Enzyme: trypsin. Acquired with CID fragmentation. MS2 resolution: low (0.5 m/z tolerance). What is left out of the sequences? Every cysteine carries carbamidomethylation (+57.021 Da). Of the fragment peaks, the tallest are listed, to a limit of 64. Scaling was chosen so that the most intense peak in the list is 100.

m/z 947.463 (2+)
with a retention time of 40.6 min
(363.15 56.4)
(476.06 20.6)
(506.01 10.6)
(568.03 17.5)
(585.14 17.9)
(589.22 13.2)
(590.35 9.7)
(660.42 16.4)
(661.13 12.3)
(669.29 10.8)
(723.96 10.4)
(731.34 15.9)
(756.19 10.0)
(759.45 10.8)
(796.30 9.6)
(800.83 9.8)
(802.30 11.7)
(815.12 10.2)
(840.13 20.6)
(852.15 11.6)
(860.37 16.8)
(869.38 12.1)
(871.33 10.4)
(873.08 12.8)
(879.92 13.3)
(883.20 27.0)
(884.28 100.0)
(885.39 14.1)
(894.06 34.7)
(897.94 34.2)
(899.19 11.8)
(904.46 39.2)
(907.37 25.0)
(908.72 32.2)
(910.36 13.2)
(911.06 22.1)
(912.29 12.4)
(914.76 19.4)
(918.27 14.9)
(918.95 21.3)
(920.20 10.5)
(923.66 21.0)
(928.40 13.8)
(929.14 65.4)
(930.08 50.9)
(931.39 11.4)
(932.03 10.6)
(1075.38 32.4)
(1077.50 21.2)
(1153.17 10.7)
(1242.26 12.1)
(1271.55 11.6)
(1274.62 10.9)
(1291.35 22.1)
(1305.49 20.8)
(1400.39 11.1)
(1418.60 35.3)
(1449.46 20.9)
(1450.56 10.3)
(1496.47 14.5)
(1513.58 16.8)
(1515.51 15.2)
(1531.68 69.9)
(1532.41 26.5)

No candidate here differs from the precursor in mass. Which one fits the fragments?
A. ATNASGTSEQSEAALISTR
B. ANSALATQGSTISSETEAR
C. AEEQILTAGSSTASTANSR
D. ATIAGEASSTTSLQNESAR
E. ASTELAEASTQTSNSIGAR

Candidate A, ATNASGTSEQSEAALISTR. Matched b and y ions stand at 13 for A, 3 for B, 2 for C, 3 for D and 3 for E.

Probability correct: 0.99
Ions assigned:
363.15,y3 +STR
476.06,y4 +I
589.22,y5 +L
660.42,y6 +A
731.34,y7 +A
860.37,y8 +E
1075.38,y10 +QS
1291.35,y12 +SE
1449.46,y14 +GT
1305.49,b14
1418.60,b15 +L
1531.68,b16 +I
585.14,b7-H2O
802.30,b9-NH3
929.14,b10-H2O
1400.39,b15-H2O
1513.58,b16-H2O
1450.56,y14 iso1